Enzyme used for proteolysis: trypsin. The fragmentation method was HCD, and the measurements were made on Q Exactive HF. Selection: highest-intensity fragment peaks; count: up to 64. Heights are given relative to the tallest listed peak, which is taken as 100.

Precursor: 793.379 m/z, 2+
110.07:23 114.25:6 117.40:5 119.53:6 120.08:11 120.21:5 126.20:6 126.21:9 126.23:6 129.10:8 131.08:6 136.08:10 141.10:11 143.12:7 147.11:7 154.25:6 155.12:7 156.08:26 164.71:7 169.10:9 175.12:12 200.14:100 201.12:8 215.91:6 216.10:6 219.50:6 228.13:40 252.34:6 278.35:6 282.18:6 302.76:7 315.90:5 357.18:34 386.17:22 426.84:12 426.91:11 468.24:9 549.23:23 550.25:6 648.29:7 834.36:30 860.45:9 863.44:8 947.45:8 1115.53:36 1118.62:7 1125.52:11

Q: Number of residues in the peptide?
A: 14 amino acid residues.

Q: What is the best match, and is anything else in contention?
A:
1. NIENPAIADVYTEH - 0.99

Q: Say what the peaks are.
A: 156.08: y1; 386.17: y3; 549.23: y4; 834.36: y7; 947.45: y8; 1115.53: y10; 228.13: b2; 357.18: b3; 200.14: a2; 141.10: internal PA-CO; 169.10: internal PA; 282.18: internal PAI; 468.24: internal PAIAD; 110.07: H immonium; 136.08: Y immonium

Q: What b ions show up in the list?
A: b2 and b3.

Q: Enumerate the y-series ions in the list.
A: y1, y3, y4, y7, y8 and y10.

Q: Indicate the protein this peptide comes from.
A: Actin-interacting protein 1 (flr, Q9VU68), residues 50 to 63 (shared; other genes: 1).